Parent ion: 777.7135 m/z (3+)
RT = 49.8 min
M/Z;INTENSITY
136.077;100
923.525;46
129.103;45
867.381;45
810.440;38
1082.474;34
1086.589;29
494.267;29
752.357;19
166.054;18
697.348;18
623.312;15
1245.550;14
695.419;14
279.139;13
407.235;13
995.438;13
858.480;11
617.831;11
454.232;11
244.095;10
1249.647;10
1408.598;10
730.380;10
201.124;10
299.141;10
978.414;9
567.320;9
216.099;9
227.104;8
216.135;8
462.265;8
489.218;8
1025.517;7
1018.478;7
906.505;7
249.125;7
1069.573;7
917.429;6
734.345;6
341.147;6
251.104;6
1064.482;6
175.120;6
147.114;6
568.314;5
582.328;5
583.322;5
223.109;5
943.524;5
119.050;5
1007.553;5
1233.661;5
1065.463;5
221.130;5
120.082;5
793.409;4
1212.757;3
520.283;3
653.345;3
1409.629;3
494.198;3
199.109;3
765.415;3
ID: DLKPENLLYYSQDEESKIM[Oxidation], probability 0.99
Mods: oxidation on M19
Molecular formula: C102H159N23O37S
Calculated mass: 2330.0988 Da
Error: +8.5 ppm
Explained intensity: 71%
From protein: Calcium/calmodulin-dependent protein kinase type 1D (CAMK1D, Q8IU85)
Residues: 144-162
Organism: Homo sapiens
Stretches of unproven order: D1-L7
Labelled peaks:
- imm(Y), 136.077
- b_8, 923.525
- y_7, 867.381
- b_7, 810.440
- y_9, 1082.474
- b_9, 1086.589
- y_4, 494.267
- y_6, 752.357
- y_1, 166.054
- y_5, 623.312
- y_2, 279.139
- y_3, 407.235
- y_8, 995.438
- PENL internal, 454.232
- EN internal, 244.095
- b_10, 1249.647
- y_11, 1408.598
- PENLLY internal, 730.380
- a_2, 201.124
- y_8-NH3, 978.414
- PENLL internal, 567.320
- SQ internal, 216.099
- PE internal, 227.104
- SK internal, 216.135
- b_8++, 462.265
- y_8-H2O++, 489.218
- b_17-NH3++, 1018.478
- b_8-NH3, 906.505
- y_6-H2O, 734.345
- PEN internal, 341.147
- YS internal, 251.104
- YS-CO internal, 223.109
- b_7-NH3, 793.409
- PE-CO internal, 199.109

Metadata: Organism: Homo sapiens. The spectra were recorded with HCD fragmentation.